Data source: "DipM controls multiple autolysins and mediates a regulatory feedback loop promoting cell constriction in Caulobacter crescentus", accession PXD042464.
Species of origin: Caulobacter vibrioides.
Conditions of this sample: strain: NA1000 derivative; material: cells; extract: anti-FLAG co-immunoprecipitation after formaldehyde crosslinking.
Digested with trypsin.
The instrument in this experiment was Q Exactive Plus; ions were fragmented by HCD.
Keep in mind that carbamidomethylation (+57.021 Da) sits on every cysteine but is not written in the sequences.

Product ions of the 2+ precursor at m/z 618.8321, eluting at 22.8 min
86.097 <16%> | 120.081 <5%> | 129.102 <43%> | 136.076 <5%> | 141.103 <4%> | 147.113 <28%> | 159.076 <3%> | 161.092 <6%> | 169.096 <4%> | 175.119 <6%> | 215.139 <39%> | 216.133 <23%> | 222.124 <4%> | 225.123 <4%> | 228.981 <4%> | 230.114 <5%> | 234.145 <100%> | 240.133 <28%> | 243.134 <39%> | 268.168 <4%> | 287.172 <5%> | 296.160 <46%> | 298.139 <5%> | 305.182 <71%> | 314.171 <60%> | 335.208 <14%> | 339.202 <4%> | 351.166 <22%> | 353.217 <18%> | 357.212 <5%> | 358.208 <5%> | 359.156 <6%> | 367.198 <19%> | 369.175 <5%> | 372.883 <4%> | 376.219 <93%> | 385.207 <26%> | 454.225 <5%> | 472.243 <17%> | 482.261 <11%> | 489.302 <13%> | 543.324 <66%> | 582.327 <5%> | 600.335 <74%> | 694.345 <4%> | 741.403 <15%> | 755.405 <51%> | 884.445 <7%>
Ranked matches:
1. (pyro)-QKIEPDPTVAR (99%)
Modifications: cyclisation to pyroglutamate on the N-terminus; Formula: C54H89N15O18; Calculated monoisotopic mass: 1235.6510 Da; Matched intensity: 22%; Protein's organism: Caulobacter vibrioides; Order not fixed by the main ion series: Q1-K2, P5-D6, P7-A10
Fragment matches: y1 at 175.12, y5 at 543.32, y7 at 755.41, y8 at 884.45, b2 at 240.13, b3 at 353.22, b4 at 482.26, b6 at 694.35, b2-H2O at 222.12, b3-H2O at 335.21, L/I immonium at 86.10